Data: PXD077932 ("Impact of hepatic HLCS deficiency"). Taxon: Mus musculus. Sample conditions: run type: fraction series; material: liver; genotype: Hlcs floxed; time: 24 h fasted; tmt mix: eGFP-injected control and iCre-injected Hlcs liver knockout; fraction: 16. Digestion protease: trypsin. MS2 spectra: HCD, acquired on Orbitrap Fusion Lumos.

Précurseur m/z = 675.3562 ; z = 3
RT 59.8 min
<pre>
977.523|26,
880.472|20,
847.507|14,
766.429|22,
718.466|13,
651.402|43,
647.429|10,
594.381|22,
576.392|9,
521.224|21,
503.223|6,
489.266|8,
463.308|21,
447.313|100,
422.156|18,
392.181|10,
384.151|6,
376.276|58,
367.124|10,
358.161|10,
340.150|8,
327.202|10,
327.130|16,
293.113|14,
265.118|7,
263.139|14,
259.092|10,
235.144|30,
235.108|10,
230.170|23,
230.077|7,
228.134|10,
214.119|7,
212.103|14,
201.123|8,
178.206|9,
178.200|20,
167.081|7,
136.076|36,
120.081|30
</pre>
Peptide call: VYEEVLNVTPNDGFAK[+229.1629]
Confidence in the match: 0.99
PTMs: a TMT 6/10/11-plex tag on K16 | Formula: C89[13C]4H143N20[15N]O29 | Calculated mass: 2023.0465 Da | Intensity explained: 82% | Protein match: Aspartyl/asparaginyl beta-hydroxylase (Asph, Q8BSY0) | Organism: Mus musculus
Peak identities:
447.313: y2
376.276: y1
651.402: y4
136.076: immonium Y
235.144: a2
120.081: immonium F
977.523: y7
230.170: whole tag
766.429: y5
594.381: y3
521.224: b4
880.472: y6
422.156: int YEE
327.130: int PND
263.139: b2
212.103: int PN
293.113: int YE
392.181: b3
259.092: int EE
228.134: int LN
358.161: int EEV
327.202: int VLN
489.266: y7^2
340.150: int EEV-H2O
201.123: int VT
265.118: int YE-CO
230.077: int ND
214.119: int NV
384.151: int PNDG